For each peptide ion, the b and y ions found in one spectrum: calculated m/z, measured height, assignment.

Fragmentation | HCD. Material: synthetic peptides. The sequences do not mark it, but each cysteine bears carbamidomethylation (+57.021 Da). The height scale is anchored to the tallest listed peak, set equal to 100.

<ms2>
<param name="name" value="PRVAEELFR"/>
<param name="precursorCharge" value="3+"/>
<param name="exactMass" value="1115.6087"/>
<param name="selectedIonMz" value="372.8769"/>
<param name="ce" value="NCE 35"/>
<masses>127.584 175.119 177.118 212.637 254.161 277.158 322.187 341.680 353.230 424.267 435.271 510.285 553.309 564.314 682.352 693.357 764.394</masses>
<heights>3.4 68.1 7.7 14.3 77.6 17.5 100.0 3.9 29.8 51.1 72.1 6.0 61.7 42.8 30.7 11.3 3.1</heights>
<ion>"b2++" "y1" "b3++" "b4++" "b2" "b5++" "y2" "b6++" "b3" "b4" "y3" "y8++" "b5" "y4" "b6" "y5" "y6"</ion>
</ms2>

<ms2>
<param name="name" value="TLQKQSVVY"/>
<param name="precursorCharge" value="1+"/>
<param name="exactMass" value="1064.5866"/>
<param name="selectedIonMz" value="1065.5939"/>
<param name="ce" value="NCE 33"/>
<masses>215.139 343.198 467.250 471.293 599.351 686.383 723.404 785.452</masses>
<heights>43.5 74.1 9.1 22.3 100.0 37.5 27.0 28.6</heights>
<ion>"b2" "b3" "y4" "b4" "b5" "b6" "y6" "b7"</ion>
</ms2>

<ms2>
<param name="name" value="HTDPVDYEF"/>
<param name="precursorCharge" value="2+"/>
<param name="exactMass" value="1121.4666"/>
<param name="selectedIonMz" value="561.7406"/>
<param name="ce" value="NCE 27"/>
<masses>166.086 239.114 275.635 295.129 333.148 354.141 414.680 451.194 458.192 550.262 573.219 665.289 828.352 957.395</masses>
<heights>78.9 5.6 4.7 7.4 5.8 14.7 1.8 5.2 2.4 26.4 0.4 100.0 62.1 68.2</heights>
<ion>"y1" "b2" "b5++" "y2" "b6++" "b3" "b7++" "b4" "y3" "b5" "y4" "b6" "b7" "b8"</ion>
</ms2>

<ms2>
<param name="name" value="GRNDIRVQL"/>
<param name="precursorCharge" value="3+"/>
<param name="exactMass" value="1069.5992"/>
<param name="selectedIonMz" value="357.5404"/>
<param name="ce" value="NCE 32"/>
<masses>132.102 214.130 222.104 328.173 356.696 406.230 443.200 470.260 515.330 556.284</masses>
<heights>33.7 9.0 3.8 16.2 99.9 12.8 100.0 14.7 7.8 10.7</heights>
<ion>"y1" "b2" "b4++" "b3" "b6++" "b7++" "b4" "b8++" "y4" "b5"</ion>
</ms2>

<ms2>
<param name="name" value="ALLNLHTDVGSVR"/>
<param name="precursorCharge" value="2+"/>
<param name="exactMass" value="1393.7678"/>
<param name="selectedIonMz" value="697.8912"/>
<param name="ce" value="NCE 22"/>
<masses>175.119 185.128 298.213 412.255 418.241 435.725 492.267 517.309 525.340 549.289 605.831 632.336 662.398 733.384 763.446 870.443 878.473 977.541 983.527 1097.570 1210.654</masses>
<heights>17.1 12.0 11.7 32.7 17.2 16.1 12.9 46.1 26.5 49.0 94.2 17.7 48.4 65.5 6.5 100.0 39.3 12.7 25.4 26.9 4.9</heights>
<ion>"y1" "b2" "b3" "b4" "y4" "y8++" "y9++" "y5" "b5" "y10++" "y11++" "y6" "b6" "y7" "b7" "y8" "b8" "b9" "y9" "y10" "y11"</ion>
</ms2>

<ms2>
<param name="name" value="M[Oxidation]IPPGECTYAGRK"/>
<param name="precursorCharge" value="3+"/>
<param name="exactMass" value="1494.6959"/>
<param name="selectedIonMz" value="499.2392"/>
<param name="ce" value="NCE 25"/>
<masses>147.113 261.127 297.672 358.180 431.272 521.243 569.769 594.336 618.296 674.838 695.383 855.414</masses>
<heights>2.0 7.2 0.4 0.5 1.2 0.5 7.8 0.9 100.0 0.7 0.7 0.4</heights>
<ion>"y1" "b2" "y5++" "b3" "y4" "y9++" "y10++" "y5" "y11++" "y12++" "y6" "y7"</ion>
</ms2>

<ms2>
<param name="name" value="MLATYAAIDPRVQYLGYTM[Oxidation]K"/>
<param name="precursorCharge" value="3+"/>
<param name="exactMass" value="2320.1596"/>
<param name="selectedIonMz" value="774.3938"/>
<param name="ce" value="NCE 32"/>
<masses>147.113 245.132 294.148 316.169 395.196 417.217 615.281 651.317 686.358 835.932 871.451 952.982 1003.506 1039.025 1371.709</masses>
<heights>10.1 43.2 12.9 29.7 10.1 7.4 7.0 2.5 100.0 8.1 16.7 9.6 8.6 10.8 10.2</heights>
<ion>"y1" "b2" "y2" "b3" "y3" "b4" "y5" "b6" "y11++" "y14++" "y15++" "y16++" "y17++" "y18++" "y11"</ion>
</ms2>

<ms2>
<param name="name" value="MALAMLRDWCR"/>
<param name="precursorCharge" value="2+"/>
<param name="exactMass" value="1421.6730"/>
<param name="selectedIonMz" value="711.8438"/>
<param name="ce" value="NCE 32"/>
<masses>175.119 203.085 316.169 335.150 387.206 396.682 453.224 518.247 518.744 521.229 554.263 610.805 636.256 646.324 787.432 902.459 905.441 1036.482 1088.538 1248.569</masses>
<heights>44.7 48.4 38.0 5.2 19.3 1.7 3.2 4.8 2.2 100.0 6.2 6.8 17.5 3.4 5.6 78.8 2.8 24.4 6.2 11.3</heights>
<ion>"y1" "b2" "b3" "y2" "b4" "y5++" "y6++" "b5" "y7++" "y3" "y8++" "y9++" "y4" "y10++" "b7" "b8" "y6" "y7" "b9" "b10"</ion>
</ms2>